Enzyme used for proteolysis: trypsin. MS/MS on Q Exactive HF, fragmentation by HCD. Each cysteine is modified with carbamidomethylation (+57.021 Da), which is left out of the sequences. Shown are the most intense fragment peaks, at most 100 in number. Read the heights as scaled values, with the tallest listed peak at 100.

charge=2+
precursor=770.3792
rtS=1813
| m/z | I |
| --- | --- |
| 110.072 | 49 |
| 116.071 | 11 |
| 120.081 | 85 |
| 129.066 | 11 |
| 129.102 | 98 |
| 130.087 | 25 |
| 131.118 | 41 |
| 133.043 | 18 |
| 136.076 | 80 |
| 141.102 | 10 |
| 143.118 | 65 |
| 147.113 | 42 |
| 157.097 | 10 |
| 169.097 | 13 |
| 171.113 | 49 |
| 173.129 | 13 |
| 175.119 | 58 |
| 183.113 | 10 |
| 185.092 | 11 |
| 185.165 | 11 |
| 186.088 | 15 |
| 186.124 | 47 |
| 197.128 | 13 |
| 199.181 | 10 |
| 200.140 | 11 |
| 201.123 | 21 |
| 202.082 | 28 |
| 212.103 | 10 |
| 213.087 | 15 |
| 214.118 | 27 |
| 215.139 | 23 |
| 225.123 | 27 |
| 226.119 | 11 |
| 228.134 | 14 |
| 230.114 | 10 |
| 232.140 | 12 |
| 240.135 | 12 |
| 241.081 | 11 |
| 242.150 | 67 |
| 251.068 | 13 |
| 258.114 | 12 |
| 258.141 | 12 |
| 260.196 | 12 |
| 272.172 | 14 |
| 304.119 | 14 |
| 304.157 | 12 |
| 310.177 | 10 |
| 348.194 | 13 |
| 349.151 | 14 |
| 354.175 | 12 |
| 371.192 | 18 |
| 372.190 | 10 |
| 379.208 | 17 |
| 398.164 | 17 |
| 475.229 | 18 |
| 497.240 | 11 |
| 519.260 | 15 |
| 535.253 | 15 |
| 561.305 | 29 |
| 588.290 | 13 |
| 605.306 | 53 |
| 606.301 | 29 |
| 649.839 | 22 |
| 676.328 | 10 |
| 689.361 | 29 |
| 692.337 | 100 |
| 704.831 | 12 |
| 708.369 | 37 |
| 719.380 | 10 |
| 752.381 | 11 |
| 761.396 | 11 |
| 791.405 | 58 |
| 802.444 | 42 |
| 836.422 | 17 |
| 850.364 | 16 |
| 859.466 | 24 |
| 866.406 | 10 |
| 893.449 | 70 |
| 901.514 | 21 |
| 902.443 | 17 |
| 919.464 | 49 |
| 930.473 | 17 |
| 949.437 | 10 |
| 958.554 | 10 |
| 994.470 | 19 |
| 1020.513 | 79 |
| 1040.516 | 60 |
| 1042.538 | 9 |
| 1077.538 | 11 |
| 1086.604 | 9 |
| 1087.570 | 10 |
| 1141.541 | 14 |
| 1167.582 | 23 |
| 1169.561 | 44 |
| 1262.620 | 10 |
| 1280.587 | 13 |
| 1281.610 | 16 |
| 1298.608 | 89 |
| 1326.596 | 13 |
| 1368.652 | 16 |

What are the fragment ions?
175.119 [y1 +R], 561.305 [y5], 708.369 [y6 +F], 836.422 [y7 +Q], 893.449 [y8 +G], 1040.516 [y9 +F], 1169.561 [y10 +E], 1298.608 [y11 +E], 242.150 [b2 +LQ], 371.192 [b3 +E], 1280.587 [y11-H2O], 704.831 [y12-H2O 2+], 225.123 [b2-NH3], 120.081 [F immonium]

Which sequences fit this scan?
  LQEEFGQFGTVER (secure)
Another precursor seems to contribute: AVSNFTQVSPEFGR (2+), giving 171.113 [b2], 232.140 [y2], 372.190 [b4], 379.208 [y3], 519.260 [b5], 605.306 [y5], 692.337 [y6], 791.405 [y7], 919.464 [y8], 1020.513 [y9], 1167.582 [y10], 1368.652 [y12]